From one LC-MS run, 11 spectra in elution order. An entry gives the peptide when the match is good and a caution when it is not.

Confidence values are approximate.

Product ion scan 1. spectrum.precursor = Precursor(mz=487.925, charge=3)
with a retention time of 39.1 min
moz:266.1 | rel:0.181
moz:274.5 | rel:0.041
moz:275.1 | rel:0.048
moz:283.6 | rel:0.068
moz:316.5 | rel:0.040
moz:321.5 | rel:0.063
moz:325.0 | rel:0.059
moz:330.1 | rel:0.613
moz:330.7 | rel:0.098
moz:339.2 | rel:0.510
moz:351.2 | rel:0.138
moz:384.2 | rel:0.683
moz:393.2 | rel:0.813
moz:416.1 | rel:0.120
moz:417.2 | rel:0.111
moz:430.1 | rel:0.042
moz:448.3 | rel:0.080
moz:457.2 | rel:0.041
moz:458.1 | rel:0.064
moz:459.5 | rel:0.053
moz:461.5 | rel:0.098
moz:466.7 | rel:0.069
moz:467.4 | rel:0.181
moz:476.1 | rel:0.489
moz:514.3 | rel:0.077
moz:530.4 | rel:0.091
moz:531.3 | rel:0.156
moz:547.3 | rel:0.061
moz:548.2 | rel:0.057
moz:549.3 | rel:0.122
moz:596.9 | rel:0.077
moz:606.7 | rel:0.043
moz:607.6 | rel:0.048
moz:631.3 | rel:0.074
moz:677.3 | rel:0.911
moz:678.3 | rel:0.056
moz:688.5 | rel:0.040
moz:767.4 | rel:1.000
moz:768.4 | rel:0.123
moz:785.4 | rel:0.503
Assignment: [Carbamidomethyl]-GHVPTQPGTLNQR [possible, 60%] / GH[Carbamidomethyl]VPTQPGTLNQR [unlikely, 15%]
The doubt is over which residue is modified.
What each peak is (top candidate): 266.1 (b5-H2O^2 or y4^2) | 275.1 (b5^2) | 339.2 (b6^2) | 351.2 (b3) | 393.2 (y7^2) | 416.1 (b8^2) | 417.2 (y3) | 448.3 (b4) | 457.2 (y8^2) | 466.7 (b9^2) | 514.3 (b10-H2O^2) | 530.4 (y4) | 531.3 (b5-H2O) | 547.3 (y10-H2O^2) | 549.3 (b5) | 631.3 (y5) | 677.3 (b6) | 678.3 (b6+i) | 688.5 (y6) | 785.4 (y7)

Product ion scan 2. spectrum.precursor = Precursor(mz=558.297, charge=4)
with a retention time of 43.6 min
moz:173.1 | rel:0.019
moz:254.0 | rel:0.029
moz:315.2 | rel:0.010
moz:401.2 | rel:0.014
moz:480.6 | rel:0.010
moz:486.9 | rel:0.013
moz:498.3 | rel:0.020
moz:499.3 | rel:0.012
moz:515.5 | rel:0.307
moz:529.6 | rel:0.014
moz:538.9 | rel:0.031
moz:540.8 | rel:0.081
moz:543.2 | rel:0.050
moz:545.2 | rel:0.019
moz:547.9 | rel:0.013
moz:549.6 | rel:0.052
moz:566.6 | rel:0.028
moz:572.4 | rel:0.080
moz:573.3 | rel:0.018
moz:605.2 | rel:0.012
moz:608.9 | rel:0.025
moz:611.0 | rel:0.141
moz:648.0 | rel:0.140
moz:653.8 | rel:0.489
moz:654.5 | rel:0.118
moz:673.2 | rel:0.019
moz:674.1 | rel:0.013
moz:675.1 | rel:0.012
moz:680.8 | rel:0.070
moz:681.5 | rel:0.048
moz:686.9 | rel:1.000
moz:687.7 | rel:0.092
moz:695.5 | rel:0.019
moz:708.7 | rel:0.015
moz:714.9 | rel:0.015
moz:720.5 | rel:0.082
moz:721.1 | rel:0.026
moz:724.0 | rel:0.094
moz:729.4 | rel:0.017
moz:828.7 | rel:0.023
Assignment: not identified

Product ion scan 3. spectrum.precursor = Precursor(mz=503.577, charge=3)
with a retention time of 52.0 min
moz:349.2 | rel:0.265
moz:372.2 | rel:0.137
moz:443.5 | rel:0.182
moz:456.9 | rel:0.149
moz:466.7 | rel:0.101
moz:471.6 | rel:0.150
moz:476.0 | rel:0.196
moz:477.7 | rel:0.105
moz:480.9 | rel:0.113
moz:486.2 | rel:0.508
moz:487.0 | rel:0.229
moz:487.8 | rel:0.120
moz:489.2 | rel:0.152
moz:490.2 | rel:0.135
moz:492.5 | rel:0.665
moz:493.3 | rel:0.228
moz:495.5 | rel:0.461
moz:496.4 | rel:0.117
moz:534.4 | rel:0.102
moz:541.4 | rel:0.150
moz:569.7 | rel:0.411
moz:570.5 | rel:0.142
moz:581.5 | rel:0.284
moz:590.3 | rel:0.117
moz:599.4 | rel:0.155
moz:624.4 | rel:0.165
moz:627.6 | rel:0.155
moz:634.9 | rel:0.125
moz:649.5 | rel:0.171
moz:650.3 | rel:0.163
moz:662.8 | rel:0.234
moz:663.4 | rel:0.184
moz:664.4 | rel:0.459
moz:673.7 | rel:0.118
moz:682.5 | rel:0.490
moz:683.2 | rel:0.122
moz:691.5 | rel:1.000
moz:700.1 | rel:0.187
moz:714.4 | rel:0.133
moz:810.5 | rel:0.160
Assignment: KGANGYGFN[Deamidated]LHSDK [possible, 60%] / KGAN[Deamidated]GYGFNLHSDK [unlikely, 35%]
The doubt is over which residue is modified.
What each peak is (top candidate): 349.2 (y3) | 486.2 (y4) | 541.4 (y9^2) | 569.7 (y10^2) | 599.4 (y5) | 624.4 (b12^2) | 714.4 (y6)

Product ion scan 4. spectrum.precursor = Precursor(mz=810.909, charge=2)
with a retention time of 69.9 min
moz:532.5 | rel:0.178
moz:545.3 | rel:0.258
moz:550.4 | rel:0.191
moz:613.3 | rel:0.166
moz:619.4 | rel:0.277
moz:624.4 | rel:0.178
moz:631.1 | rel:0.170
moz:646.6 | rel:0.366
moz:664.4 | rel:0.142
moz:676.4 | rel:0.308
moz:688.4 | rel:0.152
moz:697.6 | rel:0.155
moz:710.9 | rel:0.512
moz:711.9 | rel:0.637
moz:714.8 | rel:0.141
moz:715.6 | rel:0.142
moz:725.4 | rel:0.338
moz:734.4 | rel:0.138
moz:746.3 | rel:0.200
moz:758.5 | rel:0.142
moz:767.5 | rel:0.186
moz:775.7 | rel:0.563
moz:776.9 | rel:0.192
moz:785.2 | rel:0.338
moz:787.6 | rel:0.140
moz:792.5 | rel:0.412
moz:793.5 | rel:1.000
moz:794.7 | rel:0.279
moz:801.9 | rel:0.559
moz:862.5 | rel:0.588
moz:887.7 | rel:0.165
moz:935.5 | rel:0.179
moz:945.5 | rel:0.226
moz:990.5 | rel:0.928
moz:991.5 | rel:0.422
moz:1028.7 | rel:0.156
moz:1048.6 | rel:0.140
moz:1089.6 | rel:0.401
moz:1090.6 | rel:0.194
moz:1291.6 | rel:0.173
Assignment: unidentified

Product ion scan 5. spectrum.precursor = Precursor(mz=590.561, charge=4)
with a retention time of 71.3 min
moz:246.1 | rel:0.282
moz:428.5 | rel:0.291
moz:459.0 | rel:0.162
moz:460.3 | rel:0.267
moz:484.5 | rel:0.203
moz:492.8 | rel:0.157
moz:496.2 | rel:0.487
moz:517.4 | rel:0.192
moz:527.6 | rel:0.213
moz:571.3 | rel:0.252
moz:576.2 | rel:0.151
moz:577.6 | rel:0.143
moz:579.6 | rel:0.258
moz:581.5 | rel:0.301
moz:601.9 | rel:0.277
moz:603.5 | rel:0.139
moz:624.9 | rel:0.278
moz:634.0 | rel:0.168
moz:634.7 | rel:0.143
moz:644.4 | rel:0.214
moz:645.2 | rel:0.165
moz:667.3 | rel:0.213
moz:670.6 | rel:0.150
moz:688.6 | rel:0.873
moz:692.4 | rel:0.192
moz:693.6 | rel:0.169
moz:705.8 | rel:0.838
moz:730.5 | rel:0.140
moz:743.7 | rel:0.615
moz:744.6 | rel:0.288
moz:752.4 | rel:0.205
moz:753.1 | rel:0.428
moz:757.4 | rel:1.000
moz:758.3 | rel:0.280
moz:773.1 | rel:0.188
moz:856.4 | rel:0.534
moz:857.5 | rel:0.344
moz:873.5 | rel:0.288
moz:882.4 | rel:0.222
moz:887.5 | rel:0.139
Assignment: unassigned

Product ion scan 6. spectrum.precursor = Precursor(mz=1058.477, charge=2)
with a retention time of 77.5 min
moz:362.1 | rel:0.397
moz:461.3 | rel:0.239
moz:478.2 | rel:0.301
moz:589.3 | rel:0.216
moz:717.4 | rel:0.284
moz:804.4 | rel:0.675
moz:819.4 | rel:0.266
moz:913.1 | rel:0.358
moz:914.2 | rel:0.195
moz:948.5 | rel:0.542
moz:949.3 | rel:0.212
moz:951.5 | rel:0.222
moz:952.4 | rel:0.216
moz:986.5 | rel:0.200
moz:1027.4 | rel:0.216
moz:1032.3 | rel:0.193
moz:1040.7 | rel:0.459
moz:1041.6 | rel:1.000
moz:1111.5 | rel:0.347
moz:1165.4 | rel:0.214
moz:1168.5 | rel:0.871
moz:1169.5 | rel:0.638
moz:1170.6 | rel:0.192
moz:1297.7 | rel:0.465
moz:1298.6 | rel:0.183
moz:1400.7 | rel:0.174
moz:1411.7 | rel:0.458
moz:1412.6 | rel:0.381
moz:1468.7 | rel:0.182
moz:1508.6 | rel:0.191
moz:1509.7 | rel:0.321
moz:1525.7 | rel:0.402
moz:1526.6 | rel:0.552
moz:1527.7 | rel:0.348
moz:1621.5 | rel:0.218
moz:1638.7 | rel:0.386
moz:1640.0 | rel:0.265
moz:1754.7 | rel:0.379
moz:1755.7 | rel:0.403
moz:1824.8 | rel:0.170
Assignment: [Carbamidomethyl]-FSGELNNEGC[Carbamidomethyl]FSQQVNTK [likely, 70%]
What each peak is: 362.1 (y3) | 461.3 (y4) | 478.2 (b4) | 589.3 (y5) | 717.4 (y6) | 804.4 (y7) | 819.4 (b7) | 913.1 (y16^2) | 948.5 (b8) | 949.3 (b8+i) | 951.5 (y8) | 1111.5 (y9) | 1165.4 (b10) | 1168.5 (y10) | 1169.5 (y10+i) | 1297.7 (y11) | 1298.6 (y11+i) | 1411.7 (y12) | 1412.6 (y12+i) | 1508.6 (y13-NH3) | 1509.7 (b13-H2O) | 1525.7 (y13) | 1638.7 (y14) | 1754.7 (b15) | 1755.7 (b15+i) | 1824.8 (y16)

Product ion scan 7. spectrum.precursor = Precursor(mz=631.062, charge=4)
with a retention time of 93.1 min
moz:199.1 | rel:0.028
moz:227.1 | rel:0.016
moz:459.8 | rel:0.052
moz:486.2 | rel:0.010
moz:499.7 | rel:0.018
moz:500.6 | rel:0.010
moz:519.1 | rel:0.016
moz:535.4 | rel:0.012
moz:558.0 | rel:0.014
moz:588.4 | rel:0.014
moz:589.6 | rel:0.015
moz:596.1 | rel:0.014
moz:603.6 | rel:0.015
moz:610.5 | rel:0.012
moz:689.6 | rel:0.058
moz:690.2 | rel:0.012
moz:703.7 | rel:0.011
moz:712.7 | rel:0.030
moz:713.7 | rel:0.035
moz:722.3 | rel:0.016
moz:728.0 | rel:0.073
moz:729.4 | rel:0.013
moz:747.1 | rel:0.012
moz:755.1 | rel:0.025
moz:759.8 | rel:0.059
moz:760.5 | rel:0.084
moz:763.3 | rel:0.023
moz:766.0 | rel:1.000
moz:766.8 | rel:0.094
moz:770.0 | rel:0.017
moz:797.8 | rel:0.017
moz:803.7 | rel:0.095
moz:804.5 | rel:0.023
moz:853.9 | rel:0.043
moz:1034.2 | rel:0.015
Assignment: IINN[Deamidated]GHSFNVEFDDSQDKTVLK [likely, 65%] / IINNGHSFN[Deamidated]VEFDDSQDKTVLK [unlikely, 15%] / IIN[Deamidated]NGHSFNVEFDDSQDKTVLK [unlikely, 15%]
The doubt is over which residue is modified.
Protein: Carbonic anhydrase (CA2, A0A8C0MM32) | Location: 97-118
What each peak is (top candidate): 199.1 (a2) | 459.8 (y8^2) | 689.6 (y18^3) | 712.7 (y12^2) | 728.0 (y19^3) | 766.0 (y20^3) | 803.7 (y21^3)

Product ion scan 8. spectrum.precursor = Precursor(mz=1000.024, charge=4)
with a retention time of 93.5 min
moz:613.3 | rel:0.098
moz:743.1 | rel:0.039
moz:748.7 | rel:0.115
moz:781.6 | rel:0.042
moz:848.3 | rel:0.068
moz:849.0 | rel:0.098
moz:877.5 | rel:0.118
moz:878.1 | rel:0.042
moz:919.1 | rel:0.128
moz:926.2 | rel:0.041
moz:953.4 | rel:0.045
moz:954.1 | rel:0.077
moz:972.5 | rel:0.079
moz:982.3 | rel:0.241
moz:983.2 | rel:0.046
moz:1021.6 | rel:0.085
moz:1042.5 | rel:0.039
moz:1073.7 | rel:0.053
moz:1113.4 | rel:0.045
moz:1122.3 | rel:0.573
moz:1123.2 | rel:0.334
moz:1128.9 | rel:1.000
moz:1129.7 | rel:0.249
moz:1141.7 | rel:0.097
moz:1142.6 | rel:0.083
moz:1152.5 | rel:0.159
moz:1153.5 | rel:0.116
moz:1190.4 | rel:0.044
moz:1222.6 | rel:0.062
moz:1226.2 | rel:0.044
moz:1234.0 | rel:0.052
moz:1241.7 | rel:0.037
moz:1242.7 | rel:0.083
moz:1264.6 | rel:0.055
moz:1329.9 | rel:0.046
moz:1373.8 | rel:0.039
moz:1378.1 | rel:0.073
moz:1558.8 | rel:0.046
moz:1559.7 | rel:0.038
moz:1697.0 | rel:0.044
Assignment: LADELAPPKPPLPEGEVPPPRPPPPEEKDEEFPEQK via the M+1 peak [probable, 90%]
Cleavages seen: 9 of 35 | Protein: Vinculin (VCL, A0A8C0REK5) | Location: 854-889
What each peak is: 613.3 (b6) | 748.7 (y19^3) | 781.6 (y20^3) | 877.5 (b17^2) | 919.1 (y24^3) | 926.2 (b18^2) | 1021.6 (y8) | 1073.7 (y18^2) | 1122.3 (y19^2) | 1128.9 (y30^3) | 1129.7 (b11) | 1152.5 (y31^3) | 1242.7 (b12) | 1264.6 (y22^2)

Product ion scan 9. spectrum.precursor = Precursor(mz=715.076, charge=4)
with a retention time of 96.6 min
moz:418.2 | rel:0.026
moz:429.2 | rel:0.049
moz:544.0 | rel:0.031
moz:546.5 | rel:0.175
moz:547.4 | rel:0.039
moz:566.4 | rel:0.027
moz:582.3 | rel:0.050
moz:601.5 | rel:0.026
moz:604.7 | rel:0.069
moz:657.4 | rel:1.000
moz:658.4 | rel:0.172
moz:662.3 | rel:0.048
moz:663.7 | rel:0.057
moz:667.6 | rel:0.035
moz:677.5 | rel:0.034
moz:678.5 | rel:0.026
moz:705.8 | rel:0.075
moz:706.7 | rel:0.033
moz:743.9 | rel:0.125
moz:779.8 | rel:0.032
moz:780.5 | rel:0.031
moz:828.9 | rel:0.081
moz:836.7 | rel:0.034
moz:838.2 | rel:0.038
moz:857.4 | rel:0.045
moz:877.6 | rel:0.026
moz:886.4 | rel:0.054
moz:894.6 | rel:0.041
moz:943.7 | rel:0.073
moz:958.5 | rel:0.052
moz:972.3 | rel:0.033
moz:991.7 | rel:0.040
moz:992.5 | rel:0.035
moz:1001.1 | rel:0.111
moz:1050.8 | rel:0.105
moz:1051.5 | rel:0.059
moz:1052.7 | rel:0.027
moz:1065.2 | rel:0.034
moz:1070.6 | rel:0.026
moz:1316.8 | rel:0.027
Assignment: ARPEGAFQN[Deamidated]NDGLYDPDC[Carbamidomethyl]DEKGLFK [possible, 55%] / ARPEGAFQNN[Deamidated]DGLYDPDC[Carbamidomethyl]DEKGLFK [unlikely, 30%]
The doubt is over which residue is modified.
What each peak is (top candidate): 429.2 (b8^2) | 544.0 (b10^2) | 582.3 (b6) | 601.5 (b11^2) | 743.9 (y12^2) | 828.9 (y14^2) | 857.4 (b8) | 886.4 (y15^2) | 943.7 (y16^2) | 972.3 (b9) | 1001.1 (y17^2) | 1065.2 (y18^2)

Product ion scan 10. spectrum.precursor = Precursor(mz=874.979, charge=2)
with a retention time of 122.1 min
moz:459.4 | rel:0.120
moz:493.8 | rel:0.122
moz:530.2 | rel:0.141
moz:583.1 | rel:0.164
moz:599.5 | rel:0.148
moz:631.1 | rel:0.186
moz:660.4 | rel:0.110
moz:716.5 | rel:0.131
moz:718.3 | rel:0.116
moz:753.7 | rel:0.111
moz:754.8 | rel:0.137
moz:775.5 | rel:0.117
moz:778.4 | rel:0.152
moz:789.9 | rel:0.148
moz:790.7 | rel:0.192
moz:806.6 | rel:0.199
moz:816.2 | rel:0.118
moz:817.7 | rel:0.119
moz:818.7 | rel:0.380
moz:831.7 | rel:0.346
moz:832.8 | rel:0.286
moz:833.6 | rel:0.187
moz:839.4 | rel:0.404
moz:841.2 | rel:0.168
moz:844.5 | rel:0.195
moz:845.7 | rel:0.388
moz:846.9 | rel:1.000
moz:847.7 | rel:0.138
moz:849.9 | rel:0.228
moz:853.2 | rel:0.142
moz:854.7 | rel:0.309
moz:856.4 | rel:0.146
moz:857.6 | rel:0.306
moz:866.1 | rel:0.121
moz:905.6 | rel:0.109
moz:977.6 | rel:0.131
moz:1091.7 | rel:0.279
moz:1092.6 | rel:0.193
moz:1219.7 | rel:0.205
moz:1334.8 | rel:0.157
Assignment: LSLTDKGEVFNELVGK [probable, 90%]
Cleavages seen: 6 of 15 | Protein: Integrin beta (ITGB1, A0A8C0N387) | Location: 223-238 | Cleavage: one end was not made by the enzyme
What each peak is: 530.2 (b5) | 806.6 (y7) | 818.7 (y15^2) | 844.5 (b8) | 866.1 (p-H2O^2) | 905.6 (y8) | 1091.7 (y10) | 1092.6 (y10+i) | 1219.7 (y11) | 1334.8 (y12)

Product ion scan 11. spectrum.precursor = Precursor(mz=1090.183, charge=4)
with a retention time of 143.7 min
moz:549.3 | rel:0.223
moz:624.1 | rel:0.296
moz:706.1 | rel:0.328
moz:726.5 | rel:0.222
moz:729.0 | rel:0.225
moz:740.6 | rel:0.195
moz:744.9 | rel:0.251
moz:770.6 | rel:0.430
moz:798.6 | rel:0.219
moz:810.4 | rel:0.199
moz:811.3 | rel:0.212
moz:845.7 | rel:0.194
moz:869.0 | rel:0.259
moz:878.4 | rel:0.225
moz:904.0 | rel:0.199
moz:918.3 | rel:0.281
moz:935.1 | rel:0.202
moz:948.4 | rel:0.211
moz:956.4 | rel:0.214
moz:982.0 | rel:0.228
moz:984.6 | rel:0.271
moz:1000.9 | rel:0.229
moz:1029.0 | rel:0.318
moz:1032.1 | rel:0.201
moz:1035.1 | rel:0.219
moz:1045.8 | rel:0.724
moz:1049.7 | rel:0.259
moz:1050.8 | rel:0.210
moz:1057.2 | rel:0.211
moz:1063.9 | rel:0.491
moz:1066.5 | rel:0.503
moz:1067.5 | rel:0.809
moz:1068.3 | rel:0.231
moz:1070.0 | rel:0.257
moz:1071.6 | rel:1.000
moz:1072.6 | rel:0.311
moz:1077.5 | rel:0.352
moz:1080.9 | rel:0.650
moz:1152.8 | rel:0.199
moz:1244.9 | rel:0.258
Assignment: no peptide assigned

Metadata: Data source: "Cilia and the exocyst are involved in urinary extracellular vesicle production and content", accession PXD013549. Sample origin: Canis lupus familiaris. The sample: strain: MDCK; material: extracellular vesicles from conditioned medium; medium: MEM with 5% exosome-depleted FBS; extract: ultracentrifugation pellet, tryptic digest. Enzyme: trypsin. For these measurements the instrument was LTQ Orbitrap Elite. Fragment m/z values are accurate only to about 0.5.